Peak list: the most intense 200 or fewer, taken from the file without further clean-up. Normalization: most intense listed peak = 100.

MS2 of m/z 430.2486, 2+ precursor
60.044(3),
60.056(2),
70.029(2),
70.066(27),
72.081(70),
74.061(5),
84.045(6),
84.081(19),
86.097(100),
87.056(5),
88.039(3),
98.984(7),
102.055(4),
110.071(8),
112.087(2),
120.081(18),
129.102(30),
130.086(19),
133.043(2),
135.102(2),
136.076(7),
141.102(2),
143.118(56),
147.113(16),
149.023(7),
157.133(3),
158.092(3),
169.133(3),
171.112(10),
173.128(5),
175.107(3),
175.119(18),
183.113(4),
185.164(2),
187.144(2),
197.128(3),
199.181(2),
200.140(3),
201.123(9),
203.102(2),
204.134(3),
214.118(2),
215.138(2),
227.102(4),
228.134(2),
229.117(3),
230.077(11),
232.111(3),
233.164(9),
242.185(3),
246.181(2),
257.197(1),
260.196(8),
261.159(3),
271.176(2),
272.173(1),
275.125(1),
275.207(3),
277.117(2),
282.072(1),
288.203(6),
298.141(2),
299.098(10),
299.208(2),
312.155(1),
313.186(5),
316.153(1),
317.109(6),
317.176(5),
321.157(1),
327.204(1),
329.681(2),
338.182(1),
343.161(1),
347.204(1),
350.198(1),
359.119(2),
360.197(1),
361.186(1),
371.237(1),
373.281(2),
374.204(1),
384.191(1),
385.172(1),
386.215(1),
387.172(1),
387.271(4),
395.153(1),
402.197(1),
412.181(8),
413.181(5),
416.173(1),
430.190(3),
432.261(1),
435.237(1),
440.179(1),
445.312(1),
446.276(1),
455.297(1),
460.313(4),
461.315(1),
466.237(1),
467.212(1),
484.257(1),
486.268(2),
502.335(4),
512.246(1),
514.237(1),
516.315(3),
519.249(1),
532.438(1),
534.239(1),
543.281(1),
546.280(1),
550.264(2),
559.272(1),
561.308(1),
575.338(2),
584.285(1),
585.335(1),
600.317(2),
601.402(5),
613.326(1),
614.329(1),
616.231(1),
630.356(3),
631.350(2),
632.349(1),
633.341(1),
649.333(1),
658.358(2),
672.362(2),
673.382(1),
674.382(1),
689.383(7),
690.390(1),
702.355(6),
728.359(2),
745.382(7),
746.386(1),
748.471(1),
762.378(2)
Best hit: AVNDSLLK (almost certain, 99%)
Elemental formula: C37H66N10O13; Neutral mass: 858.483 Da; Residues the ladder does not order: A1-V2
Assignments: y1 147.11, y2 260.20, y3 373.28, y4 460.31, y5 575.34, y6 689.38, b2 171.11, y1-H2O 129.10, y1-NH3 130.09, y2-H2O 242.19, y6-NH3 672.36, y7-NH3 2+ 386.22, a2 143.12, int(SL-CO) 173.13, int(SL-H2O) 183.11, int(SL) 201.12, int(VN) 214.12, int(ND) 230.08, int(NDS-H2O) 299.10, int(NDS) 317.11, int(NDSL) 430.19, imm S 60.04, imm V 72.08, imm K-NH3 84.08, imm L/I 86.10, imm N 87.06, imm D 88.04, y4 M+1 461.32, y6 M+1 690.39

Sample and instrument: Material from Schistosoma mansoni was analysed. Recorded for this sample: material: male head; time: adult, 45 days after mouse infection; sex: male. Protease: trypsin.